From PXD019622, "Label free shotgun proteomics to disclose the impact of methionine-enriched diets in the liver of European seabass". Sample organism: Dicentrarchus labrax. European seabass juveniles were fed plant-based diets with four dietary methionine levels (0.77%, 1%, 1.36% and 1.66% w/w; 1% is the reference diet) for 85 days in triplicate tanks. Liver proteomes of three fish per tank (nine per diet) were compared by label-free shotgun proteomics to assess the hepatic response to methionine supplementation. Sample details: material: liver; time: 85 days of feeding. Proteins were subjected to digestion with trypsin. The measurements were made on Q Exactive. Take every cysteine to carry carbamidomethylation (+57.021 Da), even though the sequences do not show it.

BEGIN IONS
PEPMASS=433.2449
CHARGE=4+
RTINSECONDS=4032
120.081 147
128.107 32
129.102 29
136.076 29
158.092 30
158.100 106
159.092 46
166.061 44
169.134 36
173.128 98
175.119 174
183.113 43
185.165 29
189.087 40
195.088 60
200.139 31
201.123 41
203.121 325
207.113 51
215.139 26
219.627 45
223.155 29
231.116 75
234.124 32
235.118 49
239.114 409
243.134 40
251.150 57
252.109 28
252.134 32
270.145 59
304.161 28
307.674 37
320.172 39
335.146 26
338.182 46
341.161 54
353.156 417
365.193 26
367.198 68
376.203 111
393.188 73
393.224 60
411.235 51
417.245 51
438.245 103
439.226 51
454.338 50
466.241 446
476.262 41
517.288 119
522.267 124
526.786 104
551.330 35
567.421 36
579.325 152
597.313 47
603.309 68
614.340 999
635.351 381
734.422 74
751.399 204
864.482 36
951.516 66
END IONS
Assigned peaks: y1-NH3 158.092 | W immonium 159.092 | int. VT-CO 173.128 | y1 175.119 | int. VT-H2O 183.113 | int. TS 189.087 | int. VT 201.123 | int. IH-CO 223.155 | int. HP 235.118 | b2 239.114 | int. IH 251.150 | int. HN 252.109 | y5++ 307.674 | int. SIH-H2O 320.172 | b3-H2O 335.146 | int. SIH 338.182 | int. PGW 341.161 | b3 353.156 | int. HNI 365.193 | y6++ 376.203 | a4 438.245 | b4 466.241 | y8++ 476.262 | y4 517.288 | y9++ 526.786 | a5 551.330 | b5 579.325 | y5-NH3 597.313 | y5 614.340 | y6 751.399 | y7 864.482 | y8 951.516
Leading candidate: THNILVTSIHPGWVR (0.99)
PTMs: none
Elemental formula: C79H124N24O20
Calculated monoisotopic mass: 1728.9424 Da
Bonds covered: 11 of 14
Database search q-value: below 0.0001
Source protein: C-factor (zgc:158868, A0A8P4FXY7)
Protein positions: 208-222
Observed mass: 1728.950 Da
Stretches of unproven order: T1-H2, G12-V14